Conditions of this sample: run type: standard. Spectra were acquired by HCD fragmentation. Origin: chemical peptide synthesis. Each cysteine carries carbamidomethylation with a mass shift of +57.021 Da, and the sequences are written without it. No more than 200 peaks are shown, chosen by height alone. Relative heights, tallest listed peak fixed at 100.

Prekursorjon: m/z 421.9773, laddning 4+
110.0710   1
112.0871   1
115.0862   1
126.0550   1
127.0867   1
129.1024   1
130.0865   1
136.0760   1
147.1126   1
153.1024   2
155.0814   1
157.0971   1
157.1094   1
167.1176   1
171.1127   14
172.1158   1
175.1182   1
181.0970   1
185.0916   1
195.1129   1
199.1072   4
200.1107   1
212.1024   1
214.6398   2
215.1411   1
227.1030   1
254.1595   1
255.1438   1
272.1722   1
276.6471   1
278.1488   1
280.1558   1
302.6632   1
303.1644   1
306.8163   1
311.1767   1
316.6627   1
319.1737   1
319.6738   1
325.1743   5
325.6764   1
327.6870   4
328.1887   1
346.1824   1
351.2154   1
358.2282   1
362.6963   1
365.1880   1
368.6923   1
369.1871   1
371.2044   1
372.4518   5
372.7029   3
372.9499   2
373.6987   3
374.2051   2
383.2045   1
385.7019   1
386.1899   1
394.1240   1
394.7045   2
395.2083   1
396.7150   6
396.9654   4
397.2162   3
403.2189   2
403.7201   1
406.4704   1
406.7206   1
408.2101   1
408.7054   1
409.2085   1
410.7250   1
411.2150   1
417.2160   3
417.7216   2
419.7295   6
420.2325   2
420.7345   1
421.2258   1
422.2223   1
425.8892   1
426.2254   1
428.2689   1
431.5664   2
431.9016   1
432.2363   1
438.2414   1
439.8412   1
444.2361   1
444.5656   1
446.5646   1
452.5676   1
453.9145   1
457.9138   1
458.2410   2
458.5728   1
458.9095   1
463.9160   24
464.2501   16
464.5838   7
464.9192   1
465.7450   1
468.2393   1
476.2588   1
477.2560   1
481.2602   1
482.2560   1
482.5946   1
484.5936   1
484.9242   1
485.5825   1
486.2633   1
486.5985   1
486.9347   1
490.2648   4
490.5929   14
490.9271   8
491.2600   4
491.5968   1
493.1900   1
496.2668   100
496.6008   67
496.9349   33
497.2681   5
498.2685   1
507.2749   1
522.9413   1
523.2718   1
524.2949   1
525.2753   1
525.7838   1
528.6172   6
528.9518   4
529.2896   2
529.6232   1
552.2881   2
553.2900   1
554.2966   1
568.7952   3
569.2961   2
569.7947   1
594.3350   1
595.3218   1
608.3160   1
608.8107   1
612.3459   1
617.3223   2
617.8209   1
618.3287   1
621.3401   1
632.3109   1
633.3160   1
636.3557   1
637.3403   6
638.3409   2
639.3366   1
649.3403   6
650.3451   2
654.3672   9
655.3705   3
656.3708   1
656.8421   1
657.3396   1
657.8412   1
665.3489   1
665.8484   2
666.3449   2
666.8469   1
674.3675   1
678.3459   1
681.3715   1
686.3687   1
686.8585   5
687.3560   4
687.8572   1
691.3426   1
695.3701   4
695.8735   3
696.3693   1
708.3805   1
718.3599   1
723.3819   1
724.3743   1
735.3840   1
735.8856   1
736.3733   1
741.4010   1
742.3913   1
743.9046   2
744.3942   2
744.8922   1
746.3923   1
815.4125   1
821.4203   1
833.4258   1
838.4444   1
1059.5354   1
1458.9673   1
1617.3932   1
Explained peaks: y_1 +R at 175.12; y_2 +P at 272.17; y_3 +R at 428.27; y_3^2 at 214.64; y_5 +PE at 654.37; y_5^2 at 327.69; y_6 +S at 741.40; y_6^2 at 371.20; y_7 +P at 838.44; y_7^2 at 419.73; y_7^3 at 280.16; y_9^2 +PN at 525.28; y_10^2 +S at 568.80; y_11^3 +R at 431.57; y_12^2 +P at 695.37; y_12^3 at 463.92; y_13^3 +P at 496.27; y_13^4 at 372.45; y_14^3 +P at 528.62; y_14^4 at 396.72; b_2 +TP at 199.11; y_1-18 at 157.11; y_2-18 at 254.16; y_2-17 at 255.14; y_5-17 at 637.34; y_5-17^2 at 319.17; y_6-18 at 723.38; y_6-17 at 724.37; y_7-17 at 821.42; y_7-18^2 at 410.73; y_7-17^2 at 411.22; y_8-17^2 at 468.24; y_12-18^2 at 686.37; y_12-17^2 at 686.86; y_13-17^2 at 735.38; b_2-18 at 181.10; b_3-18 at 278.15; a_2 at 171.11; int SP-28 at 157.10; int PP-28 at 167.12; int SP at 185.09; int PP at 195.11; int PN at 212.10; int PE at 227.10; int PPR at 351.22; int PER at 383.20; int PRSPN at 552.29; int PPRSPN at 649.34; immonium R-17 at 112.09; a_2+i at 172.12; b_2+i at 200.11; y_3^2+i at 215.14; y_5-17^2+i at 319.67; y_5^2+i at 328.19; y_13^4+i at 372.70; y_13^4+2i at 372.95; y_14^4+i at 396.97; y_14^4+2i at 397.22; y_7^2+i at 420.23; y_7^2+2i at 420.73; y_11^3+i at 431.90; y_11^3+2i at 432.24; y_12^3+i at 464.25; y_12^3+2i at 464.58; y_12^3+3i at 464.92; y_13^3+i at 496.60; y_13^3+2i at 496.93; y_13^3+3i at 497.27; y_14^3+i at 528.95; y_14^3+2i at 529.29; y_14^3+3i at 529.62; int PRSPN+i at 553.29; int PRSPN+2i at 554.30; y_10^2+i at 569.30; y_10^2+2i at 569.79; y_5-17+i at 638.34; int PPRSPN+i at 650.35; y_5+i at 655.37; y_5+2i at 656.37; y_12-17^2+i at 687.36; y_12-17^2+2i at 687.86; y_12^2+i at 695.87; y_12^2+2i at 696.37; y_13-17^2+i at 735.89
Leading candidate: TPPPRSPNPSPERPR [99%]
PTMs: none | Chemical formula: C72H117N25O22 | Theoretical neutral mass: 1683.8805 Da | Error: -0.2 ppm | Cleavages seen: 12 of 14 | Observed mass: 1683.880 Da